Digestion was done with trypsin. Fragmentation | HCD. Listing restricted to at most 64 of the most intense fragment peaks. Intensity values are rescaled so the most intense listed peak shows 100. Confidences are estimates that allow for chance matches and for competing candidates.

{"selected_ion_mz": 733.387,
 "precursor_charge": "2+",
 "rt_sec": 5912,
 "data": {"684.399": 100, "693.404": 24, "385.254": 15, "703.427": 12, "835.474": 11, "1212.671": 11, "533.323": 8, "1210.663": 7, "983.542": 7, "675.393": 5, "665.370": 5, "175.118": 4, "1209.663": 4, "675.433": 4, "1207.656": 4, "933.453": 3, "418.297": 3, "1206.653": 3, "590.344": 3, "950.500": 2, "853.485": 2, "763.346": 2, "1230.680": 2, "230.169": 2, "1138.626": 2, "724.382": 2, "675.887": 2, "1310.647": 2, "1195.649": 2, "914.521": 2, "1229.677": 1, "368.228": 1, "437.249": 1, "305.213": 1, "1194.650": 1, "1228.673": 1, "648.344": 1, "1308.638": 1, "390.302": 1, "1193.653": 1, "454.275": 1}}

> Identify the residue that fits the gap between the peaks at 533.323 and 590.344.
Gap of 57.021 observed, consistent with residue mass 57.021 for glycine (G).

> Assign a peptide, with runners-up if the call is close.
{"[TMTpro]-LDGLPNS[Phospho]PIR": 0.99}

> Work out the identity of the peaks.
{"175.118": "y1", "305.213": "intact tag", "368.228": "y3-NH3", "385.254": "y3", "390.302": "a1", "418.297": "b1", "454.275": "y4-H3PO4", "533.323": "b2", "590.344": "b3", "665.370": "y6-H3PO4", "675.433": "a4", "684.399": "precursor-H3PO4²⁺", "703.427": "b4", "724.382": "precursor-H2O²⁺", "763.346": "y6", "835.474": "y8-H3PO4", "914.521": "b6", "933.453": "y8", "950.500": "y9-H3PO4", "983.542": "b7-H3PO4"}